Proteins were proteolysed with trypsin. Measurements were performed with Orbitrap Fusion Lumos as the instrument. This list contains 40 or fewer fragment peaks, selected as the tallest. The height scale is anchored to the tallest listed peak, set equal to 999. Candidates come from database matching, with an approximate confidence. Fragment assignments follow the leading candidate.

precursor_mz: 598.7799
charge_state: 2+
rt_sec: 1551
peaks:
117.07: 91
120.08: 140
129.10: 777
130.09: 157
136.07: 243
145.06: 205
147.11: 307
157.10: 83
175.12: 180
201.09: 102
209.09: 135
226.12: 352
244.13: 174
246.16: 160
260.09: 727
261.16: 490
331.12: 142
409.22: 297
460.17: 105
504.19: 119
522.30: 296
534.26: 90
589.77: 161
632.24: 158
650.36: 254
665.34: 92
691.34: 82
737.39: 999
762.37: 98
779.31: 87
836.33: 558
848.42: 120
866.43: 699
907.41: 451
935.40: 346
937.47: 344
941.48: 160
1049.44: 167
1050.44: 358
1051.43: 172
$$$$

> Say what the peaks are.
y1 175.12; y2 246.16; y3 409.22; y4 522.30; y5 650.36; y6 737.39; y7 866.43; y8 937.47; b2 145.06; b3 260.09; b4 331.12; b5 460.17; y7-H2O 848.42; a2 117.07; p-H2O^2+ 589.77; int AE 201.09; immonium Y 136.07

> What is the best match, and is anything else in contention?
SGDAESQLYAR
Match confidence: 0.99

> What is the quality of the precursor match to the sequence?
-1.4 ppm, based on a calculated m/z of 598.7807.